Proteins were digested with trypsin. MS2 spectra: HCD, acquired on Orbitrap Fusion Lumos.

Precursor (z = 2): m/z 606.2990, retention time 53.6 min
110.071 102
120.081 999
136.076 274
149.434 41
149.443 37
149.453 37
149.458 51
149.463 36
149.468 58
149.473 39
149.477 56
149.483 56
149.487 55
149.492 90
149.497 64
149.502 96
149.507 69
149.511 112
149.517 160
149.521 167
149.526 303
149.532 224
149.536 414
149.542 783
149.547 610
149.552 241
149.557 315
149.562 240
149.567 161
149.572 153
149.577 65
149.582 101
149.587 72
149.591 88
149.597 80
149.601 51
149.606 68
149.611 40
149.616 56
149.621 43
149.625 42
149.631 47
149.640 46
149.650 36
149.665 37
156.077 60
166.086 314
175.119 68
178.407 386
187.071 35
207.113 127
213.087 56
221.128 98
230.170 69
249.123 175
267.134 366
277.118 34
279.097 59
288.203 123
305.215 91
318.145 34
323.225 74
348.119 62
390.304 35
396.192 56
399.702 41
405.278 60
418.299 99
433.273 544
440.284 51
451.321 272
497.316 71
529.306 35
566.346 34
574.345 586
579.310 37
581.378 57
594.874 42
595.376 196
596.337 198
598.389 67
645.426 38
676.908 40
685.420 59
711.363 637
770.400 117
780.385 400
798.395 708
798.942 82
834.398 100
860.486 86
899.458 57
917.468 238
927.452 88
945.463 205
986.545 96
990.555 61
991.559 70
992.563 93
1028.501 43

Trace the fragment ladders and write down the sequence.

From precursor m/z 606.2990 and charge 2+, the neutral mass comes to 1210.583 Da.

Reading the b ions from the N-terminus, with a proton (1.007) as the start:
b1 433.273: +432.266 = Q with the terminal +304.21
b2 596.337: +163.064 = Y
b3 711.363: +115.026 = D
b4 798.395: +87.032 = S
b5 945.463: +147.068 = F
Last b -> MH+ - H2O (whole peptide): 248.12 = a gap that may be F + T (this step gives no order)

Result: [+304.2071]-QYDSF[248.12], incomplete where a mass is shown.

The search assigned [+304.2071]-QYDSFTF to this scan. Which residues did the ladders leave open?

- TF: calculated 248.116, observed 248.12
Whole peptide: calculated 1210.583 Da, measured 1210.583.

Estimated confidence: very high, 99%
Identified fragments:
imm(F): 120.081
b4: 798.395
b3: 711.363
b1: 433.273
b4-H2O: 780.385
y2: 267.134
y1: 166.086
imm(Y): 136.076
a5: 917.468
b5: 945.463
b2: 596.337
y2-H2O: 249.123
a4: 770.400
intact tag: 305.215
b5-H2O: 927.452
a1: 405.278
y3-H2O: 396.192
b6-H2O: 1028.501
b2-NH3: 579.310